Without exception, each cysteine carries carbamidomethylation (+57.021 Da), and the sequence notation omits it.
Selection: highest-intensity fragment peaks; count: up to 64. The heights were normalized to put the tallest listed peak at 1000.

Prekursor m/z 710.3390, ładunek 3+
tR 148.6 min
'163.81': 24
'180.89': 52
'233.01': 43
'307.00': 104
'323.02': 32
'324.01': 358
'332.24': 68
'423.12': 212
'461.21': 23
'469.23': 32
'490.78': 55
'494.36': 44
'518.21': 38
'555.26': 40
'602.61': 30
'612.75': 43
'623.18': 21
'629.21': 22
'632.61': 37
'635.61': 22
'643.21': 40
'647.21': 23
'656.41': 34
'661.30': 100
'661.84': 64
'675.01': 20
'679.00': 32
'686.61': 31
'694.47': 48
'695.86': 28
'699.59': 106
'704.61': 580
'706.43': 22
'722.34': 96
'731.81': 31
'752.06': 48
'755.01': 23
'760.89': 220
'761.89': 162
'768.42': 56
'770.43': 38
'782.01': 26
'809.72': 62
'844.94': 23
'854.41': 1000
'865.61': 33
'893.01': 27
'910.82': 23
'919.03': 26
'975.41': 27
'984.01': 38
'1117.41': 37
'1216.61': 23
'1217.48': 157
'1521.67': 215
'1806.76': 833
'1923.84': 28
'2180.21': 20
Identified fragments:
* 307.00 = b2-NH3
* 324.01 = b2
* 423.12 = b3
* 494.36 = y4
* 555.26 = y9^2+
* 623.18 = y5
* 661.30 = y11^2+
* 722.34 = b5
* 752.06 = y13-H2O^2+
* 760.89 = y13^2+
* 844.94 = y14-H2O^2+
* 854.41 = y14^2+
Proposed peptide: YCVWLSPDEDKLESIFK - 0.99
Modified residues: only the fixed ones
Calculated monoisotopic mass: 2128.0187 Da
Precursor error: -11.0 ppm
Matched intensity: 40%
Protein: DUF4242 (dnm_073450, A0A975BTC4)
Species: Desulfonema magnum
Observed mass: 2127.995 Da
Order not fixed by the main ion series: Y1-C2, P7-D8, E9-L12, S14-K17

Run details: Sample species: Desulfonema magnum str. Montpellier. The peptides come from proteins digested with trypsin. Instrument used: Bruker Daltonics amaZon series. The fragment scans are low resolution (about ±0.5 m/z).